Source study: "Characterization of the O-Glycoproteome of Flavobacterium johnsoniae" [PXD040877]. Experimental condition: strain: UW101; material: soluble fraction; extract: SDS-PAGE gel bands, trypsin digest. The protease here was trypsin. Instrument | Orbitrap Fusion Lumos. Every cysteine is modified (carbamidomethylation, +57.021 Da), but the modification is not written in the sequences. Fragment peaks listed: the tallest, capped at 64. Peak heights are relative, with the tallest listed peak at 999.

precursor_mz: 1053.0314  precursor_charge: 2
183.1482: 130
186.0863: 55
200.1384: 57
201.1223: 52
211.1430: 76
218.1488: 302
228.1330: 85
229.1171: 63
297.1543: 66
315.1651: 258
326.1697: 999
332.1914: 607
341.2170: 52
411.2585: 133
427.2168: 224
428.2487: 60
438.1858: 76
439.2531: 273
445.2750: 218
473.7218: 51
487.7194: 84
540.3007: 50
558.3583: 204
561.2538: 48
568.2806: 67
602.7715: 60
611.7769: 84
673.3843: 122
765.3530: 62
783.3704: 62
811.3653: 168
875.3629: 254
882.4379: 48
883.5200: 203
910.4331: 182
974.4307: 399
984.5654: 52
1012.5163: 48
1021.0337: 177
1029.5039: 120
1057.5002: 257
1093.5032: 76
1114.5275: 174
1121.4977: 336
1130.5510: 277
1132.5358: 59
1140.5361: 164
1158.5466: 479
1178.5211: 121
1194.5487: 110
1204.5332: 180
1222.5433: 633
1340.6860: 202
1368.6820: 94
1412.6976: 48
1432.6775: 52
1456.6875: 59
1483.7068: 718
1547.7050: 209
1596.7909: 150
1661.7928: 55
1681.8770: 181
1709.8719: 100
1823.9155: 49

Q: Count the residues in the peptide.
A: It contains 18 residues.

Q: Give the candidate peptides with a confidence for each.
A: M[+15.9949]NVRDNEVFTPIDLINAK - 0.99

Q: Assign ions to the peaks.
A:
218.1488: y2
332.1914: y3
445.2750: y4
558.3583: y5
673.3843: y6
883.5200: y8
984.5654: y9
875.3629: b7
974.4307: b8
1121.4977: b9
561.2538: b9++
1222.5433: b10
611.7769: b10++
1432.6775: b12
1547.7050: b13
200.1384: y2-H2O
201.1223: y2-NH3
315.1651: y3-NH3
428.2487: y4-NH3
297.1543: b3-CH4SO
568.2806: b5-CH4SO
811.3653: b7-CH4SO
910.4331: b8-CH4SO
1057.5002: b9-CH4SO
1158.5466: b10-CH4SO
1204.5332: b10-H2O
602.7715: b10-H2O++
1368.6820: b12-CH4SO
1483.7068: b13-CH4SO
765.3530: b13-H2O++
1596.7909: b14-CH4SO
1709.8719: b15-CH4SO
1823.9155: b16-CH4SO
1093.5032: a9
1194.5487: a10
1021.0337: prec-CH4SO++
326.1697: int PID
341.2170: int LIN
427.2168: int TPID
439.2531: int PIDL

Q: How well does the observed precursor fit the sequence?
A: Error -6.7 ppm vs. calculated m/z 1053.0384.

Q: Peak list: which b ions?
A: b7, b8, b9, b10, b12 and b13.

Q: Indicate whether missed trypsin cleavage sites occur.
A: The sequence shows 1: after R4.